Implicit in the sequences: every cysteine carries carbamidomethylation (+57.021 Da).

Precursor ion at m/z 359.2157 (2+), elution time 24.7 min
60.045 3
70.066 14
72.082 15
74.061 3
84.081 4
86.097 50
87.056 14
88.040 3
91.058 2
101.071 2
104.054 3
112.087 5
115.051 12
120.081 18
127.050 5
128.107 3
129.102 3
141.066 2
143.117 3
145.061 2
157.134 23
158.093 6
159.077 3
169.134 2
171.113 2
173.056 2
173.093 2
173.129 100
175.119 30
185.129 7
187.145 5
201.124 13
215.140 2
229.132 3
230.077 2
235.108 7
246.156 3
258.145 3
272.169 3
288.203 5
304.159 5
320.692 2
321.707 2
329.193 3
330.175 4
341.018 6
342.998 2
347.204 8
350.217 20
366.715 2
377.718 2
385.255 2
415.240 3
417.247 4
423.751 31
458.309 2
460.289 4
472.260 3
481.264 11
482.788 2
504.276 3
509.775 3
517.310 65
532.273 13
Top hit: SLGLTAR
Certainty: confident
Modified residues: none
Elemental formula: C30H56N10O10
Theoretical neutral mass: 716.4181 Da
Mass error: -1.7 ppm
Explained intensity: 54%
Protein match: Phospho-N-acetylmuramoyl-pentapeptide-transferase (mraY, Q0RNP4)
Position in protein: 107-113
Species: Frankia alni
Observed mass: 716.417 Da
Residues whose order the peaks leave open: S1-L2
Identified fragments:
a1	60.045
imm T	74.061
imm L/I	86.097
imm R-NH3	112.087
internal LG-CO	143.117
y1-NH3	158.093
internal LG	171.113
internal TA	173.093
a2	173.129
y1	175.119
internal LT-CO	187.145
b2	201.124
internal LT	215.140
y2-NH3	229.132
y2	246.156
b3	258.145
y3-H2O	329.193
y3-NH3	330.175
y3	347.204
y4	460.289
y5	517.310

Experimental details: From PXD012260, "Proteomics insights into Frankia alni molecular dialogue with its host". Source organism: Frankia alni ACN14a. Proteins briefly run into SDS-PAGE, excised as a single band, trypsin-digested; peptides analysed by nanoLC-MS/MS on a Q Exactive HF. Sample conditions: strain: ACN14a. Digestion was done with trypsin.